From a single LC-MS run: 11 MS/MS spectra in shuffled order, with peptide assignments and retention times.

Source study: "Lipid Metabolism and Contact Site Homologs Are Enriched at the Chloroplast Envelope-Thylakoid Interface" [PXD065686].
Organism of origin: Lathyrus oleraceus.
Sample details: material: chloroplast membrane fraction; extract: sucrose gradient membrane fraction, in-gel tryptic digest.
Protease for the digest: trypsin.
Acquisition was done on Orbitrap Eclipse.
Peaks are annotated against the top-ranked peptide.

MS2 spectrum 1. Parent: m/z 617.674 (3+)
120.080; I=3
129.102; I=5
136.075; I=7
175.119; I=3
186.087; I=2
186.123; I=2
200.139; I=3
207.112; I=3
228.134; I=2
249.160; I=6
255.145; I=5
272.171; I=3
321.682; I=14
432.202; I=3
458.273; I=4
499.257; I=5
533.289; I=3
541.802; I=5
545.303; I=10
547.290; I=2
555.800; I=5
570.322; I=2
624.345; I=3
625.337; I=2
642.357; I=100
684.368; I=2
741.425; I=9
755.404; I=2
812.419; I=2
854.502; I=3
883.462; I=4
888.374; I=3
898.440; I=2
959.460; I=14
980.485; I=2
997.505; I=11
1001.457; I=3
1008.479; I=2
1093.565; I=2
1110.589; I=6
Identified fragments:
mz,ion
642.357,y6
321.682,y6++
997.505,b11
545.303,y5
741.425,y7
1110.589,b12
129.102,a2
555.800,b12++
255.145,y2-NH3
499.257,b11++
883.462,b10
458.273,y4
200.139,int(IN-CO)
272.171,y2
624.345,y6-H2O
175.119,y1
854.502,y8
684.368,b7
755.404,b8
570.322,b6
186.123,y3++
228.134,int(IN)
812.419,b9
547.290,b12-NH3++
980.485,b11-NH3
1093.565,b12-NH3
186.087,int(NA)
What it could be:
1) VGKDGINAGANLVPSSVPR, near certain
RT: 56.9 min

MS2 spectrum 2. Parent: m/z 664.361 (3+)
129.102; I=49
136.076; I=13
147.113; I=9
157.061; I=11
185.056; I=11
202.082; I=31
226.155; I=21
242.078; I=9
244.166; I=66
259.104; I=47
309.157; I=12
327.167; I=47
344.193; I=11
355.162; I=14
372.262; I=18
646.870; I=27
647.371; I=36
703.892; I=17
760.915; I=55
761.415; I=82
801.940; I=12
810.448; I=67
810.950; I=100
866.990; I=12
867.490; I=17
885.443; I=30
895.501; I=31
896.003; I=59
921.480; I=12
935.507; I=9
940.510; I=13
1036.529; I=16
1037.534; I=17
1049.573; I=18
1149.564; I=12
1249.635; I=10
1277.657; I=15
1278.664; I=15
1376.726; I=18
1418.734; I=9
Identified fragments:
mz,ion
810.950,y14++ 13C
761.415,y13++ 13C
810.448,y14++
244.166,y2
896.003,y16++ 13C
760.915,y13++
129.102,y1-H2O
259.104,b3
647.371,y11++ 13C
202.082,b2
895.501,y16++
646.870,y11++
226.155,y2-H2O
372.262,y3
867.490,y15++ 13C
703.892,y12++
1278.664,b12 13C
1277.657,b12
355.162,b4-NH3
940.510,y8
866.990,y15++
801.940,y14-NH3++
185.056,b2-NH3
147.113,y1
242.078,b3-NH3
What it could be:
1) SNGLVNNPVRPEINDKPK, near certain
RT: 35.2 min

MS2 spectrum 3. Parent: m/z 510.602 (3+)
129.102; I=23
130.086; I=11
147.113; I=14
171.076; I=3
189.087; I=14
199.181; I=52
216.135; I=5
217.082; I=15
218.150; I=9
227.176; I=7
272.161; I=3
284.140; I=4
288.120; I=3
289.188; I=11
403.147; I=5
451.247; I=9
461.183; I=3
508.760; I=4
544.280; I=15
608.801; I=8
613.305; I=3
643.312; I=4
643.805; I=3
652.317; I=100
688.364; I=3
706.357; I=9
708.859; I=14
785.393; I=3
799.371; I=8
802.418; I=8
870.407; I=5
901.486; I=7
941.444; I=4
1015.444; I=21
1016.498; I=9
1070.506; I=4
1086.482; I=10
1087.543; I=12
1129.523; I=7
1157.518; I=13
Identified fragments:
mz,ion
652.317,y12++
199.181,a2
129.102,y1-H2O
217.082,int(SE)
544.280,y10++
147.113,y1
708.859,y13++
189.087,int(SE-CO)
1087.543,y10
289.188,y3
130.086,y1-NH3
451.247,y8++
218.150,y2
802.418,y7
608.801,y11++
901.486,y8
227.176,b2
403.147,int(SEAD)
508.760,y9++
643.312,y12-H2O++
785.393,y7-NH3
288.120,int(SEA)
643.805,y12-NH3++
272.161,y3-NH3
What it could be:
1) LISEADVNRQDAAK, near certain
RT: 24.3 min

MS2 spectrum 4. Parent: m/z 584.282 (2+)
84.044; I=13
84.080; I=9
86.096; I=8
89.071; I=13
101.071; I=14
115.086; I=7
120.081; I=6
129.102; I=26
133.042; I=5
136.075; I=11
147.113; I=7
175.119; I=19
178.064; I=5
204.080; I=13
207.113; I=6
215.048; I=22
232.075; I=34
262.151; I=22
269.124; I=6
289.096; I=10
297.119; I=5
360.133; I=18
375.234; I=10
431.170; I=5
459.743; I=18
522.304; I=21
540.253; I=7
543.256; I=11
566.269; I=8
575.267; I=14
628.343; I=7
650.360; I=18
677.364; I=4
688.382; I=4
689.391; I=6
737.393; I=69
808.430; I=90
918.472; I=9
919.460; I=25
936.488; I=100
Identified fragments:
mz,ion
936.488,y8
808.430,y7
737.393,y6
232.075,b2
919.460,y8-NH3
262.151,y2
522.304,y4
175.119,y1
459.743,y8-H2O++
650.360,y5
360.133,b3
101.071,imm(Q)
204.080,a2
84.044,imm(Q-NH3)
375.234,y3
289.096,int(C(+57.02)Q)
918.472,y8-H2O
86.096,imm(L/I)
540.253,y9-NH3++
120.081,imm(F)
133.042,imm(C(cam))
431.170,b4
What it could be:
1) AC(+57.02)QASQFISR, near certain
RT: 29.5 min

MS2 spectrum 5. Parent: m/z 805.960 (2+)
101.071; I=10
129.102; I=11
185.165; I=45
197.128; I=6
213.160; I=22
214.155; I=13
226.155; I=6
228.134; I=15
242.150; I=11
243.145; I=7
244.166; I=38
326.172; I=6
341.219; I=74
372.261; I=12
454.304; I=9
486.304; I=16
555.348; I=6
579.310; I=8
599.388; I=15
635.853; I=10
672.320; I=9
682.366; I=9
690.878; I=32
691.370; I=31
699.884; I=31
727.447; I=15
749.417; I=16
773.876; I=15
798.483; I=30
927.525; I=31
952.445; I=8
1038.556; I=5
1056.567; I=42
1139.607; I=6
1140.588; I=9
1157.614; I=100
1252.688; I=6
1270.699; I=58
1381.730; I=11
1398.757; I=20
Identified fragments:
mz,ion
1157.614,y10
341.219,b3
1270.699,y11
185.165,a2
1056.567,y9
244.166,y2
690.878,y12-H2O++
927.525,y8
699.884,y12++
691.370,y12-NH3++
798.483,y7
213.160,b2
1398.757,y12
486.304,y4
749.417,y13++
228.134,int(VQ)
599.388,y5
727.447,y6
214.155,int(QL-CO)
372.261,y3
242.150,int(QL)
1381.730,y12-NH3
129.102,y1-H2O
635.853,y11++
101.071,imm(Q)
1140.588,y10-NH3
454.304,b4
579.310,y10++
243.145,int(NK)
226.155,y2-H2O
555.348,b5
1139.607,y10-H2O
1252.688,y11-H2O
1038.556,y9-H2O
What it could be:
1) IVQLTEEAQLNKPK, near certain
RT: 42.6 min

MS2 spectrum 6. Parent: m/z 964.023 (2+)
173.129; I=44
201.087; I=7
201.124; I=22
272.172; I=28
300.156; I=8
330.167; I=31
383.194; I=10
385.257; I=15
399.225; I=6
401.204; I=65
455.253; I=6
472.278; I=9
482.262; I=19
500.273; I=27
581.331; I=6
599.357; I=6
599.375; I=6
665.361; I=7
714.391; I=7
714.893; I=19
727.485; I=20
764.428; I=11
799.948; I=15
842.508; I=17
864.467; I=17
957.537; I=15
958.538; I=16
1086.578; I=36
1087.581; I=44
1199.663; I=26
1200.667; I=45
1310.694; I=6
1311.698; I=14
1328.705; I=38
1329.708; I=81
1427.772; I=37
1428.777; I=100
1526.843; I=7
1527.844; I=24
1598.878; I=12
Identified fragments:
mz,ion
401.204,b4
173.129,a2
1087.581,y9 13C
1328.705,y11
1427.772,y12
1086.578,y9
330.167,b3
272.172,y2
500.273,b5
1199.663,y10
201.124,b2
727.485,y6
482.262,b5-H2O
842.508,y7
958.538,y8 13C
385.257,y3
957.537,y8
383.194,b4-H2O
472.278,a5
300.156,int(EAV)
714.391,y12++
1526.843,y13
201.087,int(EA)
1310.694,y11-H2O
581.331,b6-H2O
399.225,int(EAVV)
What it could be:
1) SIEAVVEIEDDKTIIPR, near certain
RT: 80.1 min

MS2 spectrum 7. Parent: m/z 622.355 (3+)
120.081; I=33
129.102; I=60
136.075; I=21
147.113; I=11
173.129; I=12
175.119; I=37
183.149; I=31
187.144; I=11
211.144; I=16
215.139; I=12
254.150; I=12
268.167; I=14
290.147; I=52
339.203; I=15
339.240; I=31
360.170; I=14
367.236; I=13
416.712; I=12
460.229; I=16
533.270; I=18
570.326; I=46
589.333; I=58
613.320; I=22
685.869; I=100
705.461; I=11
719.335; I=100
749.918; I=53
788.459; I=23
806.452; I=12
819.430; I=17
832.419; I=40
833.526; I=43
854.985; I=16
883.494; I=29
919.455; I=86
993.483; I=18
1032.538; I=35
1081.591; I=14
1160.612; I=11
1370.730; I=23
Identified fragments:
mz,ion
685.869,y12++
719.335,y6
919.455,y8
129.102,a2
589.333,y16+++
749.918,y13++
290.147,y2
570.326,y15+++
833.526,b8
832.419,y7
175.119,y1
1032.538,y9
339.240,a4
183.149,int(PL-CO)
883.494,y16++
1370.730,y12
788.459,b15++
533.270,y4
211.144,int(PL)
460.229,y8++
854.985,y15++
339.203,int(PLQ)
360.170,y6++
268.167,int(GPL)
367.236,b4
806.452,y14++
254.150,b3
416.712,y7++
705.461,b7
What it could be:
1) VGPLKPLQISLGEKDDR, near certain
RT: 61.3 min

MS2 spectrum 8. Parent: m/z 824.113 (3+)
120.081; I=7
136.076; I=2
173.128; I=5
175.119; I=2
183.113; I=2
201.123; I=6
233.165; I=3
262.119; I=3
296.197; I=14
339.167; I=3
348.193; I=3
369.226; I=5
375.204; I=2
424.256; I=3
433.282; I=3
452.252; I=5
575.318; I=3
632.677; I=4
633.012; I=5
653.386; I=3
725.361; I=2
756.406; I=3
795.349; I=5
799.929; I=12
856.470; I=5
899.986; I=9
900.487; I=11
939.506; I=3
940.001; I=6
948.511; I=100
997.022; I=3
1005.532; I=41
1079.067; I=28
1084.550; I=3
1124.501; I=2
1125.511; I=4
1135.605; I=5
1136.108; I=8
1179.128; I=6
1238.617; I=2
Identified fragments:
mz,ion
948.511,y16++
1005.532,y17++
1079.067,y18++
296.197,b3-H2O
799.929,y13++
900.487,y15++ 13C
899.986,y15++
1136.108,y19++ 13C
120.081,imm(F)
940.001,y16-NH3++
1179.128,y20++
201.123,b2
856.470,y14++
1135.605,y19++
369.226,y3
173.128,a2
997.022,y17-NH3++
653.386,y5
262.119,int(FN)
756.406,y12++
939.506,y16-H2O++
348.193,int(SLF)
575.318,b5
375.204,int(LFN)
175.119,y1
183.113,b2-H2O
What it could be:
1) LSLFNPSLSQVQNFLEQRPPR, near certain
RT: 103.8 min

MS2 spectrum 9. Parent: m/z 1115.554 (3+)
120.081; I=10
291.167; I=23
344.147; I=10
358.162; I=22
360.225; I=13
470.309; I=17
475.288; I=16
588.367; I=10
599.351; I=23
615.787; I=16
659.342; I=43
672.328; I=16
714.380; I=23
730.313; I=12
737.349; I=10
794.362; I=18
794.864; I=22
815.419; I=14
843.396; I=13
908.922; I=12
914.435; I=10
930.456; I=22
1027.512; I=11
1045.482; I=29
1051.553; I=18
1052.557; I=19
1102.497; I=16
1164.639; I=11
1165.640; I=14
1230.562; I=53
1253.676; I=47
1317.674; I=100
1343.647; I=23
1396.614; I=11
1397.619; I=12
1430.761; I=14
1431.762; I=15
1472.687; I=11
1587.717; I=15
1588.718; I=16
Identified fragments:
mz,ion
1317.674,y12
1230.562,b11
1253.676,y12-CH4SO
659.342,y12++
1045.482,b9
599.351,b5
1343.647,b12
291.167,y3
714.380,b6
794.864,b14++ 13C
930.456,b8
358.162,int(LED)
794.362,b14++
470.309,b4
615.787,b11++
672.328,b12++
475.288,y5
1102.497,b10
1588.718,b14 13C
1431.762,y13 13C
1587.717,b14
1430.761,y13
730.313,int(PNEEM(+15.99)L)
1472.687,b13
344.147,int(DID)
588.367,y6
What it could be:
1) RSILEDTDDGQLEDIDVIPNEEM(+15.99)LLALSGK, near certain
RT: 108.4 min

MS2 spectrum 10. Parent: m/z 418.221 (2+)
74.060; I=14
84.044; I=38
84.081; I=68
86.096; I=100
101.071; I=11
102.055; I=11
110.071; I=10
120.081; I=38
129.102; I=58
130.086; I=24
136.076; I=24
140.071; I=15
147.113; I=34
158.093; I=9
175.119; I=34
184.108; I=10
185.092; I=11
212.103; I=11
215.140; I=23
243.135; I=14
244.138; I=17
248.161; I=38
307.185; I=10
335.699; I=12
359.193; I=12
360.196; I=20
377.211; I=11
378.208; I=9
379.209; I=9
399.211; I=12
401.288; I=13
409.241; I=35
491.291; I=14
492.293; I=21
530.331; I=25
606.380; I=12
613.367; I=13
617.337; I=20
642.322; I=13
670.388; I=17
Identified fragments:
mz,ion
86.096,imm(L/I)
84.044,imm(E-H2O)
175.119,y1
530.331,y4
670.388,y6-CH4SO
74.060,a1
401.288,y3
613.367,y5-CH4SO
102.055,imm(E)
158.093,y1-NH3
What it could be:
1) TGM(+15.99)ELLR, near certain
RT: 20.8 min

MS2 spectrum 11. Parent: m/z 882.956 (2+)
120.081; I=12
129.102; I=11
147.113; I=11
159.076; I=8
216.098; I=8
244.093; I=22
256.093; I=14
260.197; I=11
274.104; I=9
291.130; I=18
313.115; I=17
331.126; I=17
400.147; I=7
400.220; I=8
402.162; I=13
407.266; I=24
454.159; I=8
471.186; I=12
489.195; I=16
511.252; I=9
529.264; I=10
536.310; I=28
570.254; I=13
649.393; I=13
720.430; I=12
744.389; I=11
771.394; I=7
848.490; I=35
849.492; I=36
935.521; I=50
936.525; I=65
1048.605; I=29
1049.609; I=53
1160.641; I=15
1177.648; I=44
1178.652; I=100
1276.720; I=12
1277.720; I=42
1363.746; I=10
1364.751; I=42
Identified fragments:
mz,ion
935.521,y9
1177.648,y11
849.492,y8 13C
848.490,y8
1048.605,y10
536.310,y4
407.266,y3
244.093,int(DQ)
313.115,int(SDQ-H2O)
331.126,int(SDQ)
489.195,b5
256.093,b3-H2O
649.393,y5
570.254,b6-H2O
402.162,b4
1276.720,y12
720.430,y6
471.186,b5-H2O
120.081,imm(F)
129.102,y1-H2O
260.197,y2
147.113,y1
1363.746,y13
274.104,b3
216.098,int(QS)
159.076,b2
What it could be:
1) ASDQSVELSGAAIEFLK, near certain
RT: 88.5 min